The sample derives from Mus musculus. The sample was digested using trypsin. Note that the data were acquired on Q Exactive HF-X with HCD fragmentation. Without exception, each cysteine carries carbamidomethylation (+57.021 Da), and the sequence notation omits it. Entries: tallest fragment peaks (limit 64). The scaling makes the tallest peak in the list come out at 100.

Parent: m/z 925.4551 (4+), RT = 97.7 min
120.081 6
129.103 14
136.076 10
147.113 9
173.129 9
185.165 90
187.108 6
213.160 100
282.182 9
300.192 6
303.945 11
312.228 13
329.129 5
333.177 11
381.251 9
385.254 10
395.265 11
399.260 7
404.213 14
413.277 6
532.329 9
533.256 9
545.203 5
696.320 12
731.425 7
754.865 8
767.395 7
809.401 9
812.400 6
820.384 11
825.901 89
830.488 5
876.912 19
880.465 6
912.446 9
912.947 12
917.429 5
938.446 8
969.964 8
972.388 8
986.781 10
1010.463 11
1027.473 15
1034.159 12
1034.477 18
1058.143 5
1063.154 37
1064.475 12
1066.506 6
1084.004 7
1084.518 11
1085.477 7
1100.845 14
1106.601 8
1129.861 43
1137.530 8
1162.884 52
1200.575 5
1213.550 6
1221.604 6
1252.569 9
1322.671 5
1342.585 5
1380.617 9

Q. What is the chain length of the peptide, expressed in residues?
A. Length: 34 residues.

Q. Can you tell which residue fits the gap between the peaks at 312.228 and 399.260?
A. Peak-to-peak difference 87.032; matches serine (S), residue mass 87.032.

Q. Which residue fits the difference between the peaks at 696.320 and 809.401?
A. The gap is 113.081, which matches leucine or isoleucine (L/I), residue mass 113.084.

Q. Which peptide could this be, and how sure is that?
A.
1. VLVSLSAAGRDEGNYLDDALMKQDAQELYEAGEK - 0.99

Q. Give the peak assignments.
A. y1 147.11; y3 333.18; y4 404.21; y5 533.26; y6 696.32; y7 809.40; y8 938.45; y9 1066.51; y11 1252.57; y12 1380.62; y13 2+ 754.87; y14 2+ 820.38; y16 2+ 912.45; y17 2+ 969.96; y18 2+ 1027.47; y26 3+ 986.78; y27 3+ 1010.46; y29 3+ 1063.15; y30 3+ 1100.85; y31 3+ 1129.86; y32 3+ 1162.88; y33 3+ 1200.58; b2 213.16; b3 312.23; b4 399.26; y1-H2O 129.10; b4-H2O 381.25; a2 185.17; int. VS 187.11; int. LVS-H2O 282.18; int. LVS 300.19; int. LVSL 413.28; imm Y 136.08; y16 2+ isotope 912.95
Another precursor seems to contribute: SIPACTDFEVAQFPLR, charge 2, m/z 925.96; its peaks: y3 385.25; y7 830.49; y9 1106.60; y11 1322.67